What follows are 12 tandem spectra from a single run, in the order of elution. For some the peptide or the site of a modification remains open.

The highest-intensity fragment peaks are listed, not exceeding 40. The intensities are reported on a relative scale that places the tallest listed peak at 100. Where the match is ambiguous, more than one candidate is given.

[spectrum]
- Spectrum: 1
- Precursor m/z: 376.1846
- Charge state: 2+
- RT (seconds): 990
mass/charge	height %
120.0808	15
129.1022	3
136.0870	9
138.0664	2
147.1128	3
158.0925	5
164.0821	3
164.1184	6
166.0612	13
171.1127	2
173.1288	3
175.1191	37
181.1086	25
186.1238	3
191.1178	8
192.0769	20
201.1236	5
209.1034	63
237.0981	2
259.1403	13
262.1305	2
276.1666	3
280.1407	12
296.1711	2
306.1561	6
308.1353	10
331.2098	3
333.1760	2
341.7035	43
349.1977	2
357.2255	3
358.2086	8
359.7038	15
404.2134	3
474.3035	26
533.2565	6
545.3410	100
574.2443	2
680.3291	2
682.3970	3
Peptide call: AFEAGEK, probability 85% or other, probability 15%
PTMs: none | Chemical formula: C33H50N8O12 | Calculated monoisotopic mass: 750.3548 Da | Precursor mass error: -0.2 ppm | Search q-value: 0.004
Assigned peaks: immonium F at 120.0808, y1-H2O at 129.1022, y1 at 147.1128, a2 at 191.1178, y3 at 333.1760, y4 at 404.2134, y5 at 533.2565, y6 at 680.3291

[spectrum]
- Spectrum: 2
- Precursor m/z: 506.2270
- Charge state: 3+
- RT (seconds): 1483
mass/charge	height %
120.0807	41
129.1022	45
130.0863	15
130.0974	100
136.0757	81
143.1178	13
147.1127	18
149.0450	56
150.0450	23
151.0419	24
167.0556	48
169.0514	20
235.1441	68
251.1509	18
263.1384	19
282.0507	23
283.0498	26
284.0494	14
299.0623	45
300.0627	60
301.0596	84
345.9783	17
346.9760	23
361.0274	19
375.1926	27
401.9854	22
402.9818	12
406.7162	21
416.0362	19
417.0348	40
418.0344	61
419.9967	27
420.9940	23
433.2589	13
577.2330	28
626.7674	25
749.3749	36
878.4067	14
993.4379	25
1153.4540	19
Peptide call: VYVC[+57.0215]DEGMEREK as its M+2 isotope, probability 99%
PTMs: carbamidomethylation on C4 | Chemical formula: C62H99N17O23S2 | Calculated monoisotopic mass: 1513.6541 Da | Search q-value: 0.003
Assigned peaks: y1-H2O at 129.1022, y1-NH3 at 130.0863, immonium Y at 136.0757, y1 at 147.1127, a2 at 235.1441, b2 at 263.1384, y9 2+ at 577.2330, y10 2+ at 626.7674, y6 at 749.3749, y7 at 878.4067, y8 at 993.4379, y9 at 1153.4540

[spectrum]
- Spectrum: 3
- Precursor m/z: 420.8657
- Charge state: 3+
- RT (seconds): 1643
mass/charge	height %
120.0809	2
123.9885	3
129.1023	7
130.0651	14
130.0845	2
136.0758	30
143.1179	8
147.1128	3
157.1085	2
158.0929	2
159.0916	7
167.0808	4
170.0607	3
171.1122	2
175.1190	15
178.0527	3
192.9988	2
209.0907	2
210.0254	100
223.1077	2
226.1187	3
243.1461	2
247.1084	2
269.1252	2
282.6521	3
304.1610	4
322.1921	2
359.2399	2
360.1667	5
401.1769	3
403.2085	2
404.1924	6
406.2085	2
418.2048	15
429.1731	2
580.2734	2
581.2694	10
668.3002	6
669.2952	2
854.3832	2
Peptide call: NKYWSYNER as its M+1 isotope, probability 99%
PTMs: none | Chemical formula: C57H78N16O17 | Calculated monoisotopic mass: 1258.5731 Da | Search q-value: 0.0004
Assigned peaks: immonium Y at 136.0758, y1-H2O at 157.1085, y1-NH3 at 158.0929, immonium W at 159.0916, y1 at 175.1190, b2-NH3 at 226.1187, b2 at 243.1461, y2 at 304.1610, y3-NH3 at 401.1769, b3 at 406.2085, y3 at 418.2048, y4 at 581.2694, y5 at 668.3002, y6 at 854.3832

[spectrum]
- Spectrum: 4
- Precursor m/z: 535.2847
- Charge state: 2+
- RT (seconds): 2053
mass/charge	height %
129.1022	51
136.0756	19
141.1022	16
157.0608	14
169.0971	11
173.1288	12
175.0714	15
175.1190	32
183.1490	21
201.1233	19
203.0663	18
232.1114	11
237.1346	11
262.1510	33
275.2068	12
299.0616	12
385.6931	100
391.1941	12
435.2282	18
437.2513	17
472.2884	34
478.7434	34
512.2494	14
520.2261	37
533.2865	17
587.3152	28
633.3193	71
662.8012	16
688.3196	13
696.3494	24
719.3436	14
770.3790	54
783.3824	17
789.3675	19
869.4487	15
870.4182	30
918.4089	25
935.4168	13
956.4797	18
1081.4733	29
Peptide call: ISVHIEESR, probability 99%
PTMs: none | Chemical formula: C45H76N14O16 | Calculated monoisotopic mass: 1068.5564 Da | Precursor mass error: -1.4 ppm | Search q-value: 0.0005
Assigned peaks: a2 at 173.1288, y1 at 175.1190, b2 at 201.1233, internal VH at 237.1346, y2 at 262.1510, y6 2+ at 385.6931, y3 at 391.1941, y7 2+ at 435.2282, b4 at 437.2513, y8 2+ at 478.7434, y5 at 633.3193, y6 at 770.3790, y7 at 869.4487, y8 at 956.4797

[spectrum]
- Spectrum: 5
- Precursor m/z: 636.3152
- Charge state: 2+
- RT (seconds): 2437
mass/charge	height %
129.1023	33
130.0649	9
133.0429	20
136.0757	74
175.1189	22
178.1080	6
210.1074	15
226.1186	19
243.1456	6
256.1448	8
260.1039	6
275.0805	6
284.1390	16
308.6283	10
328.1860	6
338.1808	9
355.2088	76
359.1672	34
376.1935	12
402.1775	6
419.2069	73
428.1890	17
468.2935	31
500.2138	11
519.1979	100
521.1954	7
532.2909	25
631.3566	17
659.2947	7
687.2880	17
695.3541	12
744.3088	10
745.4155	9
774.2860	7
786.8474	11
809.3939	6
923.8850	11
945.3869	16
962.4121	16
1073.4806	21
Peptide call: VVELQDPN[+0.9840]SNR, probability 35% or VVELQ[+0.9840]DPNSNR, probability 5% or other, probability 60%
Localization is not certain.
Assigned peaks (first sequence): y1 at 175.1189, b3 at 328.1860, y3-NH3 at 359.1672, y3 at 376.1935, y9 at 1073.4806

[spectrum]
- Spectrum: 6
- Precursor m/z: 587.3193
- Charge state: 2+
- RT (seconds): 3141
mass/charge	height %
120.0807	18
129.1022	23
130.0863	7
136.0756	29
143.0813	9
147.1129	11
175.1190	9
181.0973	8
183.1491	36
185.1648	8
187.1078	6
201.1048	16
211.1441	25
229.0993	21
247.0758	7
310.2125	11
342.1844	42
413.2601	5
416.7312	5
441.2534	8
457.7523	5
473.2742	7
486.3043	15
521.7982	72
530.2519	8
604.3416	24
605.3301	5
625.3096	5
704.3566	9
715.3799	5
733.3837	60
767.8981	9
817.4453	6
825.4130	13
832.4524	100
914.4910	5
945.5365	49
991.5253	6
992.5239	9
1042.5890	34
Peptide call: MPIVESVRDK, probability 99%
PTMs: none | Chemical formula: C50H88N14O16S | Calculated monoisotopic mass: 1172.6223 Da | Precursor mass error: +1.5 ppm | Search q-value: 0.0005
Assigned peaks: y1-H2O at 129.1022, y1-NH3 at 130.0863, y1 at 147.1129, internal PI-CO at 183.1491, internal SV at 187.1078, a2 at 201.1048, internal PI at 211.1441, b2 at 229.0993, internal PIV at 310.2125, b3 at 342.1844, a4 at 413.2601, y7 2+ at 416.7312, b4 at 441.2534, y8 2+ at 473.2742, y9 2+ at 521.7982, y5 at 604.3416, y6-H2O at 715.3799, y6 at 733.3837, y7 at 832.4524, y8 at 945.5365, y9 at 1042.5890

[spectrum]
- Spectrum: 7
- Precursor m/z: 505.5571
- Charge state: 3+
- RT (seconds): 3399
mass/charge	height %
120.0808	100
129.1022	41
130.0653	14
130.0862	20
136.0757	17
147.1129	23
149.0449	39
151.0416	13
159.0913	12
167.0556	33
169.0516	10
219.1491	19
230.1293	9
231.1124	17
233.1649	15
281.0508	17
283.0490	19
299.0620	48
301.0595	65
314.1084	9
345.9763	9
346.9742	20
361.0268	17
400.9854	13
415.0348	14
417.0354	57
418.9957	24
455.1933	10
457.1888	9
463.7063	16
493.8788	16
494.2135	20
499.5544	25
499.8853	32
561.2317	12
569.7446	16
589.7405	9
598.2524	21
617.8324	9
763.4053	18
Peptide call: QFTPDVQEAWQK plus a calcium ion in place of two protons (+37.947 Da), site not determined, probability 25% or other, probability 75%
Assigned peaks: immonium F at 120.0808, y1-H2O at 129.1022, y1-NH3 at 130.0862, y1 at 147.1129, immonium W at 159.0913, y7-NH3 2+ at 455.1933, y7 2+ at 463.7063, precursor-H2O 3+ at 499.5544, precursor-NH3 3+ at 499.8853, y9-NH3 2+ at 561.2317, y9 2+ at 569.7446

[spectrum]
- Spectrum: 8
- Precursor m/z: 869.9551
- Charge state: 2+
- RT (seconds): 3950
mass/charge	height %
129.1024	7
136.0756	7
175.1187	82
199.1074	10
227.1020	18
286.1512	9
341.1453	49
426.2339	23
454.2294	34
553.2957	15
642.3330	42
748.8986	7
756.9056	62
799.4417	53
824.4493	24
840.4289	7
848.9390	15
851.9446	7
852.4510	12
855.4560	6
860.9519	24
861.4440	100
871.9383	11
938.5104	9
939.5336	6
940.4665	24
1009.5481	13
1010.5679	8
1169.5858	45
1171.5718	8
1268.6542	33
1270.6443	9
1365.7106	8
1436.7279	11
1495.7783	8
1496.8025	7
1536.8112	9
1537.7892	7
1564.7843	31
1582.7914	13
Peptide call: PENIVC[+57.0215]ARPQSLAQR, probability 99%
PTMs: carbamidomethylation on C6 | Chemical formula: C72H123N25O23S | Calculated monoisotopic mass: 1737.8944 Da | Precursor mass error: +0.7 ppm | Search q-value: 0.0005
Assigned peaks: y1 at 175.1187, a2 at 199.1074, b2 at 227.1020, y2-NH3 at 286.1512, b3 at 341.1453, a4 at 426.2339, b4 at 454.2294, b5 at 553.2957, y13 2+ at 756.9056, y7 at 799.4417, precursor-H2O 2+ at 860.9519, precursor-NH3 2+ at 861.4440, y8-NH3 at 938.5104, b8 at 940.4665, y9-NH3 at 1009.5481, y10-NH3 at 1169.5858, y11-NH3 at 1268.6542, b13 at 1436.7279, y13-NH3 at 1495.7783, b14 at 1564.7843

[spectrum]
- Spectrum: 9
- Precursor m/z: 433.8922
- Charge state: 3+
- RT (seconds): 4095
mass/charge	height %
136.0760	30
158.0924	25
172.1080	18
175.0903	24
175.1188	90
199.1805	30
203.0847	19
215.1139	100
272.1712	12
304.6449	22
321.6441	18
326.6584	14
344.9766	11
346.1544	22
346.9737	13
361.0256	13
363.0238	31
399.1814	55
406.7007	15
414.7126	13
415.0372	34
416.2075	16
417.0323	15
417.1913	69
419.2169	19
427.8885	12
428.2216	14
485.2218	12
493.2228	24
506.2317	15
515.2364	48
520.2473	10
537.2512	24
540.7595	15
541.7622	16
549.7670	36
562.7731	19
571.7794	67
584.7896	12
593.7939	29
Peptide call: unidentified

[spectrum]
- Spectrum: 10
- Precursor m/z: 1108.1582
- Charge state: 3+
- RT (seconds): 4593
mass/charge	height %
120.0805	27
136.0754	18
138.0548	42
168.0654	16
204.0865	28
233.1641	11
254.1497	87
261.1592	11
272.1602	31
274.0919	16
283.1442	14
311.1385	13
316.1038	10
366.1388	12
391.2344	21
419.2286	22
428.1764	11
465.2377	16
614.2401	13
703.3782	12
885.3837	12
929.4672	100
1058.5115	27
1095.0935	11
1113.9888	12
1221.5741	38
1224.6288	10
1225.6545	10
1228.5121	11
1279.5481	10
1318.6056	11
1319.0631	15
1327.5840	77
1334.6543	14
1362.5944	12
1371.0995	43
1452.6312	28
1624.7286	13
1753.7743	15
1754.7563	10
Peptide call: no confident match

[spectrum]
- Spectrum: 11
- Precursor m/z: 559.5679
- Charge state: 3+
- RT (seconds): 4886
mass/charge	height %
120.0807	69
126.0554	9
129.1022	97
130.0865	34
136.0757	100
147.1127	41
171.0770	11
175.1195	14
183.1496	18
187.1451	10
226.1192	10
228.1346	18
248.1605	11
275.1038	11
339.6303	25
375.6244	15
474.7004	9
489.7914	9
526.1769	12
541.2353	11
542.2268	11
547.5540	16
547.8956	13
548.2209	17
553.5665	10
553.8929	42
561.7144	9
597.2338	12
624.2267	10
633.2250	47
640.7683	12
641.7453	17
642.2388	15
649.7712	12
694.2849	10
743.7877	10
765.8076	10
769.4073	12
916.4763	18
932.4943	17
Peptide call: QSYFADGFNVDFTK + a calcium ion in place of two protons (+37.947 Da) (site open), probability 40% or other, probability 60%
Assigned peaks: immonium F at 120.0807, y1-H2O at 129.1022, y1-NH3 at 130.0865, immonium Y at 136.0757, y1 at 147.1127, y2 at 248.1605, precursor-H2O 3+ at 553.5665, precursor-NH3 3+ at 553.8929, y11-H2O 2+ at 640.7683, y11 2+ at 649.7712, y13-H2O 2+ at 765.8076

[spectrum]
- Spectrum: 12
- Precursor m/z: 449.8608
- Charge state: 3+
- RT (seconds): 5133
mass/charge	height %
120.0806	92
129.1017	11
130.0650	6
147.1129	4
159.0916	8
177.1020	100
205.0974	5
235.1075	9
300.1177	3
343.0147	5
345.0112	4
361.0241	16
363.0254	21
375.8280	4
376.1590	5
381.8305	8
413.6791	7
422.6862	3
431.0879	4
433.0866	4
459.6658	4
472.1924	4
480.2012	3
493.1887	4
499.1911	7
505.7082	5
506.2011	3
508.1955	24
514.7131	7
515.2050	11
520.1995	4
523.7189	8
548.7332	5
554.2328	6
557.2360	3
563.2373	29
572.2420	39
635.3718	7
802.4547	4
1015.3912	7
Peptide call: GFPSDWSLSWK and a calcium ion in place of two protons (+37.947 Da), position not fixed by the fragments, probability 90%
Assigned peaks: immonium F at 120.0806, y1-H2O at 129.1017, y1 at 147.1129, immonium W at 159.0916, a2 at 177.1020, b2 at 205.0974, y9 3+ at 381.8305, y7 2+ at 480.2012, y8-H2O 2+ at 514.7131, y8-NH3 2+ at 515.2050, y8 2+ at 523.7189, y9-H2O 2+ at 563.2373, y9 2+ at 572.2420, b9 at 1015.3912

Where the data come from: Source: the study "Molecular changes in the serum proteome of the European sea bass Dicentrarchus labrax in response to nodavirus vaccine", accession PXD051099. Taxon: Dicentrarchus labrax. Conditions of this sample: material: blood serum. Enzyme used for proteolysis: trypsin. Spectra from Orbitrap Exploris 480.